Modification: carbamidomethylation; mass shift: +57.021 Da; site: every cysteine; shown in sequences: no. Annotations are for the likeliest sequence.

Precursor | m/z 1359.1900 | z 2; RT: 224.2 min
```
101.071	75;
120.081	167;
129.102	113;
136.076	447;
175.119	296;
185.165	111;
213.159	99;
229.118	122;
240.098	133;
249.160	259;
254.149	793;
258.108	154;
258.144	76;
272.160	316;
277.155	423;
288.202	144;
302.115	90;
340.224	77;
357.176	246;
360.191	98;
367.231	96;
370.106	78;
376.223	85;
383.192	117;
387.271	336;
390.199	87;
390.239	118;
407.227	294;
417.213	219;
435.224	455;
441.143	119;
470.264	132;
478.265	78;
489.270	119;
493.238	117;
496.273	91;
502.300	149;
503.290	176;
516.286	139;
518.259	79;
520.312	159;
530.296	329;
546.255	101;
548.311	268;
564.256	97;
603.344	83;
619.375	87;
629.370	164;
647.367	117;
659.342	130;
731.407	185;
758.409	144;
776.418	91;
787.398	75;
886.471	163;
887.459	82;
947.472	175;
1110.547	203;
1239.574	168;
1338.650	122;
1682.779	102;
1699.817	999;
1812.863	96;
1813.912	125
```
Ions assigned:
  101.071 Imm-Q
  136.076 Imm-Y
  175.119 y1+
  185.165 int(IV-CO)
  213.159 int(IV)
  229.118 int(VE)
  240.098 int(EQ-H2O)
  249.160 int(LY-CO)
  254.149 b3-H2O+
  258.108 int(EQ)
  272.160 b3+
  277.155 int(LY)
  288.202 y2+
  357.176 int(VEQ)
  376.223 int(YIV)
  387.271 y3+
  390.239 int(LYI)
  407.227 a4+
  417.213 b4-H2O+
  435.224 b4+
  502.300 y4+
  520.312 a5+
  530.296 b5-H2O+
  548.311 b5+
  603.344 y5+
  629.370 b6-H2O+
  647.367 b6+
  731.407 y6+
  758.409 b7-H2O+
  776.418 b7+
  886.471 b8-H2O+
  887.459 b8-NH3+
  947.472 y8+
  1110.547 y9+
  1239.574 y10+
  1338.650 y11+
  1682.779 y14-NH3+
  1699.817 y14+
Peptide call: GTLYIVEQIPTYVEYSEQTDVLR with an M+1 precursor
Assignment confidence: 0.90
Mods: none | Theoretical neutral mass: 2715.3643 Da | Share of listed intensity explained: 76% | Cleavages seen: 16 of 22 | Protein: Phospholipase B-like 1 (PLBD1, Q6P4A8) | Location: 372-394 | Precursor neutral mass: 2716.365 Da (M+1 peak) | Order not shown by the fragments: G1-L3, Q8-I9, P10-Y12, S16-E17

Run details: The material is from Homo sapiens. Sample conditions: material: peripheral blood mononuclear cells; treatment: inflammatory stimulation; extract: nuclear proteins; method: Q Exactive LC-MS/MS. The digest was prepared with trypsin. Fragmented by HCD.